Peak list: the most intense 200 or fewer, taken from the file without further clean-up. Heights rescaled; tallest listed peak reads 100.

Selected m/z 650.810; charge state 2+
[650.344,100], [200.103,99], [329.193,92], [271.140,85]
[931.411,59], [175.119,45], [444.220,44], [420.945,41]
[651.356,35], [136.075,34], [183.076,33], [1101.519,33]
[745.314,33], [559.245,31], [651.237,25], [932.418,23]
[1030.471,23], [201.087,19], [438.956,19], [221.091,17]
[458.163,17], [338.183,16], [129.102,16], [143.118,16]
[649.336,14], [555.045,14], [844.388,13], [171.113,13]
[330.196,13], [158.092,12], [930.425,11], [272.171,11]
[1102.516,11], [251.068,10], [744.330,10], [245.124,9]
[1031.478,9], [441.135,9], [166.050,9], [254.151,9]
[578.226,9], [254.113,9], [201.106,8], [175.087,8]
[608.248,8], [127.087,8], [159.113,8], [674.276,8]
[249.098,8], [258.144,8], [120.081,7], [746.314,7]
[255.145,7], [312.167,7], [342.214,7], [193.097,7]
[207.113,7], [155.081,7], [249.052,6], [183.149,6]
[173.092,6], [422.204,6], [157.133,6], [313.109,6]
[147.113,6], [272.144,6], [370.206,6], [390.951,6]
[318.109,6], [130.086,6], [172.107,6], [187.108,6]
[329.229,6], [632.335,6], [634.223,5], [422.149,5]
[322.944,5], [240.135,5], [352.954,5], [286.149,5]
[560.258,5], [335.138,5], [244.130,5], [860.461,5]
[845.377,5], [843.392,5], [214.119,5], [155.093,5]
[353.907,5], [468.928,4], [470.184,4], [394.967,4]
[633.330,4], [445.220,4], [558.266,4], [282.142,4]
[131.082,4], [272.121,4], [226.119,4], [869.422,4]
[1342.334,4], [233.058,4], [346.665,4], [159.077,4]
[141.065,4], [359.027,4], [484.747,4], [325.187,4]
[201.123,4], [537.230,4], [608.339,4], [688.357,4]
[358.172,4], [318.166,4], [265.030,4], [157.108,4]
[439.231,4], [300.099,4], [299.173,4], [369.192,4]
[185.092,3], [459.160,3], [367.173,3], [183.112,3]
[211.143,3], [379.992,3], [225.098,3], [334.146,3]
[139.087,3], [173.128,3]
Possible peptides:
1. AQAVSVADN[Deamidated]DGPR, 99%
Formula: C52H85N17O22 | Share of listed intensity explained: 52% | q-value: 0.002 | Order taken from the database: A1-Q2
Peak identities: 200.103 = b2, 329.193 = y3, 271.140 = b3, 931.411 = y9, 175.119 = y1, 444.220 = y4, 183.076 = b2-17, 1101.519 = y11, 745.314 = y7, 559.245 = y5, 932.418 = y9 isotope, 1030.471 = y10, 143.118 = int AV-28, 844.388 = y8, 171.113 = int AV, 330.196 = y3 isotope, 158.092 = y1-17, 272.171 = y2, 1102.516 = y11 isotope, 1031.478 = y10 isotope, 254.113 = b3-17, 201.106 = b2 isotope, 127.087 = int GP-28, 159.113 = int VS-28, 674.276 = y6, 258.144 = int AVS, 746.314 = y7 isotope, 255.145 = y2-17, 312.167 = y3-17, 342.214 = a4, 155.081 = int GP, 272.144 = b3 isotope, 370.206 = b4, 172.107 = a2, 187.108 = int VS, 240.135 = int AVS-18, 445.220 = y4 isotope, 157.108 = y1-18, 439.231 = b5-18, 299.173 = int QAV

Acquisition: Photoaffinity probe (7.5 µM) labelling with UV crosslinking, then click chemistry to biotin-TAMRA. Streptavidin enrichment with on-bead trypsin/Lys-C digestion, or in-gel digestion. Nano-LC on a 50 cm C18 column, DDA on Q Exactive Plus/HF. enzyme=trypsin.